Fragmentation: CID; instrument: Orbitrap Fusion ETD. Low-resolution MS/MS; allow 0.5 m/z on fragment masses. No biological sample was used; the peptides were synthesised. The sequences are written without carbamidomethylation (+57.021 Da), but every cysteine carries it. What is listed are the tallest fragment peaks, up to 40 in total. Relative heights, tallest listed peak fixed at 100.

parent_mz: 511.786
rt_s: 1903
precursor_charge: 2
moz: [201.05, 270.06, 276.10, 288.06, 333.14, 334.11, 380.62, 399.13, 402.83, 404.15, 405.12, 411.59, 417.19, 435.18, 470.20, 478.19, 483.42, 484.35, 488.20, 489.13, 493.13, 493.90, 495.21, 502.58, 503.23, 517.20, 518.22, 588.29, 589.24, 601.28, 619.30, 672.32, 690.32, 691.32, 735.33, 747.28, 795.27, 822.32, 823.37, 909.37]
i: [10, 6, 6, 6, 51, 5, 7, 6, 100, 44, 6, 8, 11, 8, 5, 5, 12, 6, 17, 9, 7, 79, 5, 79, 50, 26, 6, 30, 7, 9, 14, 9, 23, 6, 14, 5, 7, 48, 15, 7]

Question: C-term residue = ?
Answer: Arginine, written R.

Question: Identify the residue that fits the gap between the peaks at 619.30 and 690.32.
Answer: Taking the difference yields 71.02, in agreement with alanine (A), residue mass 71.04.

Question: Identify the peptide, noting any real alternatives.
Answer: LSSFALAGTR
Est. probability: 0.99

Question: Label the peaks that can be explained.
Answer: 201.05 = b(2), 270.06 = b(3)-H2O, 276.10 = y(2), 288.06 = b(3), 333.14 = y(3), 402.83 = y(8)-H2O^2+, 404.15 = y(4), 405.12 = y(4) M+1, 411.59 = y(8)^2+, 417.19 = b(4)-H2O, 435.18 = b(4), 478.19 = a(5), 488.20 = b(5)-H2O, 502.58 = precursor-H2O^2+, 517.20 = y(5), 518.22 = y(5) M+1, 588.29 = y(6), 589.24 = y(6) M+1, 601.28 = b(6)-H2O, 619.30 = b(6), 672.32 = b(7)-H2O, 690.32 = b(7), 691.32 = b(7) M+1, 735.33 = y(7), 747.28 = b(8), 822.32 = y(8), 823.37 = y(8) M+1, 909.37 = y(9)

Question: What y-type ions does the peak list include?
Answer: y2, y3, y4, y5, y6, y7, y8 and y9.

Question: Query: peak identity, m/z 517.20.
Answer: Ion y(5) is the peak at m/z 517.20: the last 5 residues (LAGTR), charge 1+.

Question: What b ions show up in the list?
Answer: b2, b3, b4, b6, b7 and b8.

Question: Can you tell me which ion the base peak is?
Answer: You are looking at y(8)-H2O^2+ at m/z 402.83, which corresponds to the last 8 residues (SFALAGTR), charge 2+ after loss of water.